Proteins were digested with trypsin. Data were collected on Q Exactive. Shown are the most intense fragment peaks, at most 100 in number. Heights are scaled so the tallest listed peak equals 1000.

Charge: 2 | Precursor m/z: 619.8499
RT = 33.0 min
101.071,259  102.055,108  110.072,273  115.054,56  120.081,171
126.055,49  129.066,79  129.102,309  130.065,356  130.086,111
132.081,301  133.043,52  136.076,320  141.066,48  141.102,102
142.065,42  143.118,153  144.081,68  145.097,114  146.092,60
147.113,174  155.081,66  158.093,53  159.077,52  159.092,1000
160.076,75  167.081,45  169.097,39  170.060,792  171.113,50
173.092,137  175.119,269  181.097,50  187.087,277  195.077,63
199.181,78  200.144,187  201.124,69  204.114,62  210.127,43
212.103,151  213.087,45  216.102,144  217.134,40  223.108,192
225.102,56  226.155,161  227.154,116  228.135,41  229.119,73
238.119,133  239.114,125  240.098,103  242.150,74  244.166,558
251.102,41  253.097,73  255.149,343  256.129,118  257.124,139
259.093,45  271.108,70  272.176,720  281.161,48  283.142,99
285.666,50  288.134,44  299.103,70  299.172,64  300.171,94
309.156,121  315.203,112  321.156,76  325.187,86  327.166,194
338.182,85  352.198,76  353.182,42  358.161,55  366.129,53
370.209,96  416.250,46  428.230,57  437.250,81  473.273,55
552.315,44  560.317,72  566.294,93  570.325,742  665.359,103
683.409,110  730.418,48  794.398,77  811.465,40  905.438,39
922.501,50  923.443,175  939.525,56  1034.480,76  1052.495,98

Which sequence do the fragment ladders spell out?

With m/z 619.8499 and charge 2+, the precursor has a neutral mass of 1237.685 Da.

y ladder (C-terminus first), start = water + proton (19.018):
y1 147.113: +128.095 = K
y2 244.166: +97.053 = P
y3 315.203: +71.037 = A
y4 416.250: +101.047 = T
y5 473.273: +57.023 = G
y6 570.325: +97.052 = P
y7 683.409: +113.084 = L/I
y8 811.465: +128.056 = Q
y9 939.525: +128.060 = Q
Whole peptide (MH+) minus the last y ion: 299.17 = maybe L/I + W; order not shown

Series: b; read from: N-terminus; start: a proton (1.007):
b2 300.171: +299.164 = maybe L/I + W; order not shown
b3 428.230: +128.059 = Q

What the steps support is [gap 299.164]QQLPGTAPK; they leave the rest open. L is written for L/I.

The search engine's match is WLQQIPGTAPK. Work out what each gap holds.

Gap 299.164 -> WL (299.163)
Total: 1237.682 Da calculated, 1237.685 Da from the precursor.

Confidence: very high
Fragment matches: 147.11 is y1, 244.17 is y2, 315.20 is y3, 416.25 is y4, 473.27 is y5, 570.33 is y6, 285.67 is y6++, 683.41 is y7, 811.47 is y8, 939.53 is y9, 300.17 is b2, 428.23 is b3, 129.10 is y1-H2O, 130.09 is y1-NH3, 226.16 is y2-H2O, 228.14 is y5-H2O++, 552.32 is y6-H2O, 922.50 is y9-NH3, 272.18 is a2, 238.12 is internal PGT-H2O, 256.13 is internal PGT, 327.17 is internal PGTA, 370.21 is internal LQQ, 101.07 is Q immonium, 159.09 is W immonium